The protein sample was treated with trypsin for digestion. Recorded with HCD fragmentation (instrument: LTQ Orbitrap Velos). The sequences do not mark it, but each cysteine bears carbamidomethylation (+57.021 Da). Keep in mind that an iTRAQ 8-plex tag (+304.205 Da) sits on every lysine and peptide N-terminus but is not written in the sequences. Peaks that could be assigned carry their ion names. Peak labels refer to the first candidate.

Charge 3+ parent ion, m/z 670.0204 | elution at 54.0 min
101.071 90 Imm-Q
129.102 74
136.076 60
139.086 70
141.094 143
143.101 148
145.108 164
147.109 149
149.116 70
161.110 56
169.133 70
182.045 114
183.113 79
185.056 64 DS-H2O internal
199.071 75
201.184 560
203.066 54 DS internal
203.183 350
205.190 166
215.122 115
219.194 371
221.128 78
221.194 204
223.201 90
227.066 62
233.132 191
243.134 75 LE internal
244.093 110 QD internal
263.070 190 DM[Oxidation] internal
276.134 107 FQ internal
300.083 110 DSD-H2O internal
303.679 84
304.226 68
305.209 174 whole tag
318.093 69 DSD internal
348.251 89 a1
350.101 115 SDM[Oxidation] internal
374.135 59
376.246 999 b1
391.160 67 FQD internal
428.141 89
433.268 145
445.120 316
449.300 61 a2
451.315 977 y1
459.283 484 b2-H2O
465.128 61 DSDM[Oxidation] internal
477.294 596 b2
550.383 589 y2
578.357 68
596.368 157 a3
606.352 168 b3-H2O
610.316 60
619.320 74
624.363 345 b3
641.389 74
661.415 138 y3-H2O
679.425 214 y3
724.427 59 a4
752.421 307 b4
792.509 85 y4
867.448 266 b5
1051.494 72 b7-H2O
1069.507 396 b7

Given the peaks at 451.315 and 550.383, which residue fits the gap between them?
Peak-to-peak difference 99.068; matches valine (V), residue mass 99.068.

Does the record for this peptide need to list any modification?
Yes. To be listed: oxidation on M8.

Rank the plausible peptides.
ATFQDSDM[Oxidation]LEVK
Reliability: 0.99

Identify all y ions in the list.
y1, y2, y3 and y4.

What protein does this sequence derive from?
Dihydroorotate dehydrogenase (quinone), mitochondrial (Dhodh, Q63707, Rattus norvegicus), residues 70 to 81 (other genes whose proteins hold it: 1).

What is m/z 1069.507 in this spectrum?
Ion: b7. m/z: 1069.507. Corresponds to the first 7 residues (ATFQDSD), charge 1+.